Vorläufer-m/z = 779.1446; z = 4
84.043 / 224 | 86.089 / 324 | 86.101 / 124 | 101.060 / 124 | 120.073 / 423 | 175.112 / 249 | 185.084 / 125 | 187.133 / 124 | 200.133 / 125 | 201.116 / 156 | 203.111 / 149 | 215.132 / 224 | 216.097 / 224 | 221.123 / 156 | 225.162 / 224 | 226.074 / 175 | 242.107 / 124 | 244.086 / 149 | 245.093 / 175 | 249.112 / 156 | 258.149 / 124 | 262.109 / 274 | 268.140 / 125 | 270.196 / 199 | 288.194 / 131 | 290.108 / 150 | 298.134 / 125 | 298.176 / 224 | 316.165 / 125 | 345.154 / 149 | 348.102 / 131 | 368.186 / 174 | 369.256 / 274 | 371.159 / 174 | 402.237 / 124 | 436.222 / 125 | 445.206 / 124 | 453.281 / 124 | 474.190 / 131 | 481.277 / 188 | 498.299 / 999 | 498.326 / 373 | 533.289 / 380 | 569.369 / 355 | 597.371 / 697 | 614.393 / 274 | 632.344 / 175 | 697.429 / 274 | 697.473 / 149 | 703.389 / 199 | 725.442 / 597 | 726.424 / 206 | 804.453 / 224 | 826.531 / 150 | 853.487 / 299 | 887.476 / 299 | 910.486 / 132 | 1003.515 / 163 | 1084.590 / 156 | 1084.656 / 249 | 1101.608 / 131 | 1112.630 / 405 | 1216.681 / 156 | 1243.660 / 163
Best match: RLVEVQQTSAMLTTFNEVDM(ox)TAVMNLR (confidence 85%); RLVEVQQTSAM(ox)LTTFNEVDMTAVMNLR (confidence 5%)
Same sequence; the site is what is uncertain.
Mods: oxidation on M20
Elemental formula: C131H221N37O44S3
Calculated monoisotopic mass: 3112.5355 Da
Error: +4.4 ppm
Matched intensity: 35%
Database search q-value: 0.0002
Species: Bacillus subtilis
Measured neutral mass: 3112.549 Da
Assigned peaks for the leading candidate:
84.043 / 224 "unknown" | 86.089 / 324 "unknown" | 86.101 / 124 "unknown" | 101.060 / 124 "unknown" | 120.073 / 423 "unknown" | 175.112 / 249 "unknown" | 185.084 / 125 "unknown" | 187.133 / 124 "unknown" | 200.133 / 125 "unknown" | 201.116 / 156 "unknown" | 203.111 / 149 "unknown" | 215.132 / 224 "unknown" | 216.097 / 224 "unknown" | 221.123 / 156 "unknown" | 225.162 / 224 "unknown" | 226.074 / 175 "unknown" | 242.107 / 124 "unknown" | 244.086 / 149 "unknown" | 245.093 / 175 "unknown" | 249.112 / 156 "unknown" | 258.149 / 124 "unknown" | 262.109 / 274 "unknown" | 268.140 / 125 "unknown" | 270.196 / 199 "b2" | 288.194 / 131 "unknown" | 290.108 / 150 "unknown" | 298.134 / 125 "unknown" | 298.176 / 224 "unknown" | 316.165 / 125 "unknown" | 345.154 / 149 "unknown" | 348.102 / 131 "unknown" | 368.186 / 174 "unknown" | 369.256 / 274 "b3" | 371.159 / 174 "unknown" | 402.237 / 124 "unknown" | 436.222 / 125 "unknown" | 445.206 / 124 "internal QQTS" | 453.281 / 124 "unknown" | 474.190 / 131 "unknown" | 481.277 / 188 "b4-NH3" | 498.299 / 999 "b4" | 498.326 / 373 "unknown" | 533.289 / 380 "y4" | 569.369 / 355 "unknown" | 597.371 / 697 "b5" | 614.393 / 274 "unknown" | 632.344 / 175 "y5" | 697.429 / 274 "unknown" | 697.473 / 149 "unknown" | 703.389 / 199 "y6" | 725.442 / 597 "b6" | 726.424 / 206 "unknown" | 804.453 / 224 "y7" | 826.531 / 150 "unknown" | 853.487 / 299 "b7" | 887.476 / 299 "y8-CH4SO" | 910.486 / 132 "b16++" | 1003.515 / 163 "unknown" | 1084.590 / 156 "unknown" | 1084.656 / 249 "unknown" | 1101.608 / 131 "unknown" | 1112.630 / 405 "unknown" | 1216.681 / 156 "unknown" | 1243.660 / 163 "b11"

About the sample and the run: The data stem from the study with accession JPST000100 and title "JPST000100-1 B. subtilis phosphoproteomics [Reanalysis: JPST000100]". Biological source: Bacillus subtilis. Sample conditions: extract: phosphopeptide enrichment. Digestion protease: trypsin. Instrument of acquisition: TripleTOF 5600.